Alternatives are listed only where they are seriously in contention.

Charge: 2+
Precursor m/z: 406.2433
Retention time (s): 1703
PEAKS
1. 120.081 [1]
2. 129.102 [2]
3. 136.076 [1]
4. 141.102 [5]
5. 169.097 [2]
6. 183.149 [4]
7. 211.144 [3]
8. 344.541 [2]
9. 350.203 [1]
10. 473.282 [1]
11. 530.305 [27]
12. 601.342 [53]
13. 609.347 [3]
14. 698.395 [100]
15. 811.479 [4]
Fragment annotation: y5 (473.282), y6 (530.305), y7 (601.342), y8 (698.395), b2 (211.144), a2 (183.149), prec (811.479), internal PA-CO (141.102), internal PA (169.097)
Top candidate: LPAGGRVAA
Certainty: 0.99
Modified residues: none
Elemental formula: C35H62N12O10
Calculated monoisotopic mass: 810.4712 Da
Matched intensity: 95%
Taxon: Homo sapiens
Observed mass: 810.472 Da

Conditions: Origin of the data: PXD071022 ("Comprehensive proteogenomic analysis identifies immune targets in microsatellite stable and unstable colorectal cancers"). Species sampled: Homo sapiens. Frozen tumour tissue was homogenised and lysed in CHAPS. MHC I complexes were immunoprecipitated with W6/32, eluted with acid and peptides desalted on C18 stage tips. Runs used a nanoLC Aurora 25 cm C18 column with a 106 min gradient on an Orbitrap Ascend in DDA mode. Protease digestion: not performed. Spectra from Orbitrap Ascend.